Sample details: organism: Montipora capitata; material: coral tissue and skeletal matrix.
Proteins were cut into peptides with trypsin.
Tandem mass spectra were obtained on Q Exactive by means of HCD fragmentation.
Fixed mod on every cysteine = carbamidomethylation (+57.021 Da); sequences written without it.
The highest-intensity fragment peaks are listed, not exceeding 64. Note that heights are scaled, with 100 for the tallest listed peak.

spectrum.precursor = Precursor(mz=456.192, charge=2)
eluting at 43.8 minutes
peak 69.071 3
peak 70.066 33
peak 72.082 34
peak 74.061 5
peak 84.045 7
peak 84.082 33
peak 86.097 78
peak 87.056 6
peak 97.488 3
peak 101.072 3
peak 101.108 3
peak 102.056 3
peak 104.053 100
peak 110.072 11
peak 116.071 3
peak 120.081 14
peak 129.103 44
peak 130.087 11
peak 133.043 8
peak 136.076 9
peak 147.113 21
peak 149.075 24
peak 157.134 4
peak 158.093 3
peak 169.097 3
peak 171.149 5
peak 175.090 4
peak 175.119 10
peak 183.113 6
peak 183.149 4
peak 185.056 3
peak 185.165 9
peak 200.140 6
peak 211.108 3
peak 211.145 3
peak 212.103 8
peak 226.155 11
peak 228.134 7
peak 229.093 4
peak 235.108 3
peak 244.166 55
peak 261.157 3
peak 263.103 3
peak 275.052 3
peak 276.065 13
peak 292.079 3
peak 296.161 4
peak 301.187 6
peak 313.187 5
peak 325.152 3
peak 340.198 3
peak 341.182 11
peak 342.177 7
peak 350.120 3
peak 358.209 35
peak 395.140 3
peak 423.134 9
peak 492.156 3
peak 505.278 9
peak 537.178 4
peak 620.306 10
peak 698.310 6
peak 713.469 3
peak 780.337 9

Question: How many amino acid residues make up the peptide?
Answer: Residues: 7.

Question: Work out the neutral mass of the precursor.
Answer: By the relation M = (m/z − 1.00728) × 2, M is 910.369 Da.

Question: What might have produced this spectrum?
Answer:
#1 MCDFNPK (0.99)

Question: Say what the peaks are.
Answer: M immonium (104.053), y2 (244.166), y1-H2O (129.103), y3 (358.209), K-NH3 immonium (84.082), P immonium (70.066), y1 (147.113), F immonium (120.081), internal CD (276.065), y3-NH3 (341.182), y2-H2O (226.155), y1-NH3 (130.087), y5 (620.306), y6 (780.337), y4 (505.278), internal CDF (423.134), C(cam) immonium (133.043), internal NP (212.103), N immonium (87.056), internal CDFN (537.178), internal DF (263.103), internal DF-CO (235.108), b2 (292.079), K immonium (101.108), y3-H2O (340.198)

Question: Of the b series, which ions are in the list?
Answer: b2.